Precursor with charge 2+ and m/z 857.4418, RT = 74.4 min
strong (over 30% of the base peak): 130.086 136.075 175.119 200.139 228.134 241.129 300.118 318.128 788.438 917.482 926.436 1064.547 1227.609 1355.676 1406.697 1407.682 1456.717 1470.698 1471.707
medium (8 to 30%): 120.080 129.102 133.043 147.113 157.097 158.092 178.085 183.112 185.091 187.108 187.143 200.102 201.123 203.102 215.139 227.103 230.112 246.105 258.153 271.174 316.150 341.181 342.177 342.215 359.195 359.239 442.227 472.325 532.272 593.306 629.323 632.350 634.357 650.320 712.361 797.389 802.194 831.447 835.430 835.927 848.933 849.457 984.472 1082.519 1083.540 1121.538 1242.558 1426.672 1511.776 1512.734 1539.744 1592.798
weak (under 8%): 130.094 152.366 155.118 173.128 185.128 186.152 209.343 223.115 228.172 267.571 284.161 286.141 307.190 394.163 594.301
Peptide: TRTQYFEGVC(cam)IAIR - 0.99
Formula: C75H120N22O22S
Calculated monoisotopic mass: 1712.8668 Da
Intensity explained: 44%
Bond coverage: 11 of 13
Protein match: Large ribosomal subunit protein bL19 (rplS, P56044)
Residues: 40-53
Taxon: Helicobacter pylori
Observed mass: 1712.869 Da
What each peak is:
120.080  immonium F
129.102  internal GV-CO
133.043  immonium C(cam)
136.075  immonium Y
157.097  internal GV
158.092  y1-NH3+
175.119  y1+
185.128  internal IA
230.112  internal TQ
241.129  b2-NH3+
258.153  b2+
271.174  y2-NH3+
342.177  b3-NH3+
342.215  y3-NH3+
359.239  y3+
472.325  y4+
632.350  y5+
650.320  b5+
788.438  y7+
797.389  b6+
848.933  precursor-NH3++
917.482  y8+
926.436  b7+
1064.547  y9+
1082.519  b9+
1227.609  y10+
1242.558  b10+
1355.676  y11+
1426.672  b12+
1456.717  y12+
1539.744  b13+

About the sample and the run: Sample conditions: organism: Helicobacter pylori. enzyme=trypsin.